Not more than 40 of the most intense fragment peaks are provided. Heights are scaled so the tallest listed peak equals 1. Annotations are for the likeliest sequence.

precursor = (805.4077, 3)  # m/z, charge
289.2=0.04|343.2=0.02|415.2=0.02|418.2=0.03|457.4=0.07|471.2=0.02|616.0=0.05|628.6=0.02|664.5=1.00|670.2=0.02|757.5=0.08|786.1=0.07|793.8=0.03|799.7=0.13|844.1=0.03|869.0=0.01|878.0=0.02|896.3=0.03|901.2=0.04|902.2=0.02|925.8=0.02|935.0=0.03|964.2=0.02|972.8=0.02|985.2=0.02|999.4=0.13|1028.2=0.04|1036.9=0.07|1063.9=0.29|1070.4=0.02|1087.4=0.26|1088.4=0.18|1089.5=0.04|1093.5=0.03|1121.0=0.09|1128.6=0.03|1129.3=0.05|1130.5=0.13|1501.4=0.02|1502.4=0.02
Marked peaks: y2 289.2, b1 343.2, y3 418.2, b6^2+ 457.4, b2 471.2, b10^2+ 664.5, b4 670.2, b11^2+ or b5 757.5, b12^2+ 786.1, precursor-H2O^3+ 799.7, b14^2+ 878.0, y8 901.2, y8 M+1 902.2, b15^2+ 935.0, b16^2+ 999.4, y18^2+ 1036.9, b17^2+ 1063.9, y9-NH3 1070.4, y9 1087.4, y9 M+1 1088.4, b18^2+ 1121.0
Proposed sequence: [TMT6plex]-LQQASRPAMDWGPSLEENR - high, 99%
Modified residues: a TMT 6/10/11-plex tag on the N-terminus
Calculated mass: 2413.2011 Da
Precursor error: +0.1 ppm
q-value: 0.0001
From protein: Sodium-dependent proline transporter (Slc6a7, Q6PGE7)
Species: Mus musculus
Neutral mass: 2413.201 Da
Order taken from the database: Q3-A4, S5-R6, P7-D10, P13-S14

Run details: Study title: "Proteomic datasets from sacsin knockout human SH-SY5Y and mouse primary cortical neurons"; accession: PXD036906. Sample source (organism): Mus musculus. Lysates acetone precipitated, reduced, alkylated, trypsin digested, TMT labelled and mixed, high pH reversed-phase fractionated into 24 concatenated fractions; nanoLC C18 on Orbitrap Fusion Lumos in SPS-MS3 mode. Digest: trypsin. Fragmented by CID. The fragment scans are low resolution (about ±0.5 m/z).